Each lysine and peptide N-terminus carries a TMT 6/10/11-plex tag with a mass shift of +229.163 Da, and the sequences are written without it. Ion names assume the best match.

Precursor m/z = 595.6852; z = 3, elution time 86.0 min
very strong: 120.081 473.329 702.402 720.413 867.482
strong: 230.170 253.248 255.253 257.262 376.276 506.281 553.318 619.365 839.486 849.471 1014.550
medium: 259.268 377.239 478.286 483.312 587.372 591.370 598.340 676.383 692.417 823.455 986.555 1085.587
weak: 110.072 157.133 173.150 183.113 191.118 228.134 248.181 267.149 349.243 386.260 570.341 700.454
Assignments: y1+ +K at 376.276; y2+ +P at 473.329; y3+ +N at 587.372; y4+ +L at 700.454; b1+ +F at 377.239; b2+ +E at 506.281; b3+ +L at 619.365; b4+ +T at 720.413; b5+ +F at 867.482; b6+ +F at 1014.550; b7+ +A at 1085.587; y3-NH3+ at 570.341; b4-H2O+ at 702.402; b5-H2O+ at 849.471; a1+ at 349.243; a2+ at 478.286; a3+ at 591.370; a4+ at 692.417; a5+ at 839.486; a6+ at 986.555; int. LN at 228.134; imm F at 120.081; cleaved tag at 230.170
Proposed sequence: FELTFFALNPK, probability 99%
Molecular formula: C82[13C]8H135N15[15N]2O20
Calculated monoisotopic mass: 1784.0278 Da
Precursor error: +3.3 ppm
Intensity explained: 78%
Bond coverage: 10 of 10
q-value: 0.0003
Observed mass: 1784.034 Da

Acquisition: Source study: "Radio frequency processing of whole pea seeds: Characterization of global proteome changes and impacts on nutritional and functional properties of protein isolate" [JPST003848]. This sample is of Lathyrus oleraceus subsp. oleraceus origin. Protease for the digest: trypsin. The mass spectrometer used for acquisition was Q Exactive.